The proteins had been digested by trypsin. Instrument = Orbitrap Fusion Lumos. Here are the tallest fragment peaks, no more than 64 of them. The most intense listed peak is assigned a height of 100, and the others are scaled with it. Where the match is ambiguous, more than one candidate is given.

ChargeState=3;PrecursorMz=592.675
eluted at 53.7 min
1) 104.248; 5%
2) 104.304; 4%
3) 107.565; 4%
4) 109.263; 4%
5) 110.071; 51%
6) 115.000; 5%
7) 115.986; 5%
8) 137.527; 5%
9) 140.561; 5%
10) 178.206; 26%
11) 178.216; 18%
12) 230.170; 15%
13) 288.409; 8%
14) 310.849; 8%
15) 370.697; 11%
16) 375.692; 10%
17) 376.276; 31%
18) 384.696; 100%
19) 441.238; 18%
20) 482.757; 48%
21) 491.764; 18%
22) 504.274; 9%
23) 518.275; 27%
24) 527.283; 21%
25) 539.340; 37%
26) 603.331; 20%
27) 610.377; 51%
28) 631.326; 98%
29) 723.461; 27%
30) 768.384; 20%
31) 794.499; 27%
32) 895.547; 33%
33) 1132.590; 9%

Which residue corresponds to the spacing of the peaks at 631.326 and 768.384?
The gap equals 137.058 and corresponds to histidine (H), which has a residue mass of 137.059.

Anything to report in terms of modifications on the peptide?
Yes. Modification entry: a TMT 6/10/11-plex tag on the N-terminus and a TMT 6/10/11-plex tag on K13.

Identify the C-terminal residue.
K (lysine).

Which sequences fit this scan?
[+229.1629]-GGASEHITALAYK[+229.1629] - 99%

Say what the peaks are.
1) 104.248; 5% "unassigned"
2) 104.304; 4% "unassigned"
3) 107.565; 4% "unassigned"
4) 109.263; 4% "unassigned"
5) 110.071; 51% "immonium H"
6) 115.000; 5% "unassigned"
7) 115.986; 5% "unassigned"
8) 137.527; 5% "unassigned"
9) 140.561; 5% "unassigned"
10) 178.206; 26% "unassigned"
11) 178.216; 18% "unassigned"
12) 230.170; 15% "intact tag"
13) 288.409; 8% "unassigned"
14) 310.849; 8% "unassigned"
15) 370.697; 11% "unassigned"
16) 375.692; 10% "b6-H2O^2"
17) 376.276; 31% "y1"
18) 384.696; 100% "b6^2"
19) 441.238; 18% "b7^2"
20) 482.757; 48% "b8-H2O^2"
21) 491.764; 18% "b8^2"
22) 504.274; 9% "unassigned"
23) 518.275; 27% "b9-H2O^2"
24) 527.283; 21% "b9^2"
25) 539.340; 37% "y2"
26) 603.331; 20% "a5"
27) 610.377; 51% "y3"
28) 631.326; 98% "b5"
29) 723.461; 27% "y4"
30) 768.384; 20% "b6"
31) 794.499; 27% "y5"
32) 895.547; 33% "y6"
33) 1132.590; 9% "unassigned"